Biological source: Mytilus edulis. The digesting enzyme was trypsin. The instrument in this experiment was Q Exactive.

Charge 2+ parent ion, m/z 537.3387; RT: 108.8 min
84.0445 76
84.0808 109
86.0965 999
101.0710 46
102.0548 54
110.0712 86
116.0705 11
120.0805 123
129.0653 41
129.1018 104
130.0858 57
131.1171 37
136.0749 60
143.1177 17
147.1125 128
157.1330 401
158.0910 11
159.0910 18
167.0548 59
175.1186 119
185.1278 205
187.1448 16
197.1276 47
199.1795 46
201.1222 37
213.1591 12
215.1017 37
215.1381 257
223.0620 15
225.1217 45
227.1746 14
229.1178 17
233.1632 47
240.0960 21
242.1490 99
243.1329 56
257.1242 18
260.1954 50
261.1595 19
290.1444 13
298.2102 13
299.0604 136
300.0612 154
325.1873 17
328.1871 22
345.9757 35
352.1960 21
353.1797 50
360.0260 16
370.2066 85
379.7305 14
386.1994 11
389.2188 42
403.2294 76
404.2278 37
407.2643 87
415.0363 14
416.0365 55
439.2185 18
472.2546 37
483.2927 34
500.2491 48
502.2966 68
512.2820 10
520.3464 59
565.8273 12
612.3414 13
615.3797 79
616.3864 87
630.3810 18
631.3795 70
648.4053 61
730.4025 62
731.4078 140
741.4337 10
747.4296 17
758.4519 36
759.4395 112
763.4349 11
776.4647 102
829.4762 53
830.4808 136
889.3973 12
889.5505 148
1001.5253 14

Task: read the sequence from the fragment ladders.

The precursor appears at m/z 537.3387 with charge 2+; its neutral mass is 1072.663 Da.

y series (read from the C-terminus; start 19.018, water plus a proton):
y1 147.1125: +128.0947 = K
y2 260.1954: +113.0829 = L/I
y3 407.2643: +147.0689 = F
y4 520.3464: +113.0821 = L/I
y5 648.4053: +128.0589 = Q
y6 776.4647: +128.0594 = Q
y7 889.5505: +113.0858 = L/I
The whole peptide (MH+) lies 184.12 above the last y ion, matching possibly A + L/I

Start at 1.007 (a proton) and follow the b series from the N-terminus:
b2 185.1278: +184.1205 = possibly A + L/I
b3 298.2102: +113.0824 = L/I

Partial sequence: [184.1205]LQQLFLK. Mass does not tell L from I, so L stands for either.

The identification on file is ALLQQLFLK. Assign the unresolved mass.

Gap 184.1205 -> AL (184.121)
Total: 1072.664 Da calculated, 1072.663 Da from the precursor.

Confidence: near certain
Labelled peaks: 147.1125 y1 | 260.1954 y2 | 407.2643 y3 | 520.3464 y4 | 648.4053 y5 | 776.4647 y6 | 889.5505 y7 | 185.1278 b2 | 298.2102 b3 | 129.1018 y1-H2O | 130.0858 y1-NH3 | 631.3795 y5-NH3 | 759.4395 y6-NH3 | 157.1330 a2 | 199.1795 LL-CO internal | 227.1746 LL internal | 233.1632 LF-CO internal | 242.1490 LQ internal | 257.1242 QQ internal | 261.1595 LF internal | 370.2066 LQQ internal | 389.2188 QLF internal | 483.2927 LLQQ internal | 84.0445 immonium Q-NH3 | 84.0808 immonium K-NH3 | 86.0965 immonium L/I | 101.0710 immonium Q | 120.0805 immonium F
Probably co-isolated: EIVDLVLDR [z=2] - 175.1186 y1 | 243.1329 b2 | 290.1444 y2 | 403.2294 y3 | 502.2966 y4 | 615.3797 y5 | 730.4025 y6 | 829.4762 y7